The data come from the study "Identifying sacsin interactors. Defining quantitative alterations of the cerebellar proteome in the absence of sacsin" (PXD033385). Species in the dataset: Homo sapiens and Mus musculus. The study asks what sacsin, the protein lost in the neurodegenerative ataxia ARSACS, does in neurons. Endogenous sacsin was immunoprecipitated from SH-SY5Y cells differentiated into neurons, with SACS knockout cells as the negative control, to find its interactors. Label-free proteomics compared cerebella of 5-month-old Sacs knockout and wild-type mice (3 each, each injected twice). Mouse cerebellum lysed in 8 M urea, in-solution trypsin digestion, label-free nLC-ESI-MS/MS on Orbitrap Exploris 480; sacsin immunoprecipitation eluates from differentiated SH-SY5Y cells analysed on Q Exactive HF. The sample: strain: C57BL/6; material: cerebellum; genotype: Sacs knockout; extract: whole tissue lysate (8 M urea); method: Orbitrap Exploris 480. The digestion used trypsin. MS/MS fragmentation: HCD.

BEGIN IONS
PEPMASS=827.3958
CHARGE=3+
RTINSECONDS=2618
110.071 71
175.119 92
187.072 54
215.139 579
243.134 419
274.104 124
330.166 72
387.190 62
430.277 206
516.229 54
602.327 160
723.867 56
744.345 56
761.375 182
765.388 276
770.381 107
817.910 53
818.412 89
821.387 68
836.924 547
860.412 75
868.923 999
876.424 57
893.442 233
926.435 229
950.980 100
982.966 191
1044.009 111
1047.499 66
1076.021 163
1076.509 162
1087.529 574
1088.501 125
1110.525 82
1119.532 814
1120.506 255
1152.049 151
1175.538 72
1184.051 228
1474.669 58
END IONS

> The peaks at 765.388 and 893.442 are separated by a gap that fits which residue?
The step is 128.054; glutamine (Q) has residue mass 128.059 and matches it.

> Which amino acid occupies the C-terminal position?
R (arginine).

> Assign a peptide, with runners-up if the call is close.
IESGELDPERM(ox)GSGIQYGDAALR
Confidence in the match: 99%
Alternatives: none

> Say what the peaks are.
175.119 is y1, 430.277 is y4, 602.327 is y6, 765.388 is y7, 893.442 is y8, 868.923 is y16++, 926.435 is y17++, 982.966 is y18++, 1047.499 is y19++, 1076.021 is y20++, 1119.532 is y21++, 1184.051 is y22++, 243.134 is b2, 330.166 is b3, 387.190 is b4, 516.229 is b5, 744.345 is b7, 876.424 is y8-NH3, 836.924 is y16-CH4SO++, 860.412 is y16-NH3++, 950.980 is y18-CH4SO++, 1044.009 is y20-CH4SO++, 1087.529 is y21-CH4SO++, 1110.525 is y21-H2O++, 1152.049 is y22-CH4SO++, 1175.538 is y22-NH3++, 215.139 is a2, 821.387 is prec-H2O+++, 187.072 is int(GE), 274.104 is int(ESG)

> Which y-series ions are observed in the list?
y1, y4, y6, y7, y8, y16, y17, y18, y19, y20, y21 and y22.